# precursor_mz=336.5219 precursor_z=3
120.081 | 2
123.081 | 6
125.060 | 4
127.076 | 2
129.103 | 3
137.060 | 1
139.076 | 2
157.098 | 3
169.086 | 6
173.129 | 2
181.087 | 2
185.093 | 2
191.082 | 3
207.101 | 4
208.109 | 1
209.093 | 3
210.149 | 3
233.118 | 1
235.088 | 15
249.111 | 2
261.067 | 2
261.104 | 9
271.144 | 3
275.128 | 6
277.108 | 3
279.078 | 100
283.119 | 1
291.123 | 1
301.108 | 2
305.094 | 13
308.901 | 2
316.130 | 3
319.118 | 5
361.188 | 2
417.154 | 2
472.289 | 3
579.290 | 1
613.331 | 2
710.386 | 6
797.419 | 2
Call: LPSPAAHITT (50%) / LPSPSEHKL (20%)
Precursor neutral mass: 1006.544 Da
Labelled peaks under the best match:
y6: 613.33
y7: 710.39
y8: 797.42

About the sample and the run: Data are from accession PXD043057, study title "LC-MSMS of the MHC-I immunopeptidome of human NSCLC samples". Sample organism: Homo sapiens. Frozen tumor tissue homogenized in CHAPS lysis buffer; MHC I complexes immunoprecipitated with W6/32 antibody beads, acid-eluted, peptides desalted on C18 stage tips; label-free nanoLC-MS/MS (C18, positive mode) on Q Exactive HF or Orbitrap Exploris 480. Recorded for this sample: material: lung tumor tissue; clinical group: non-small cell lung carcinoma; extract: MHC class I immunoprecipitation (W6/32), eluted peptides. The experiment did not involve protease digestion of the sample.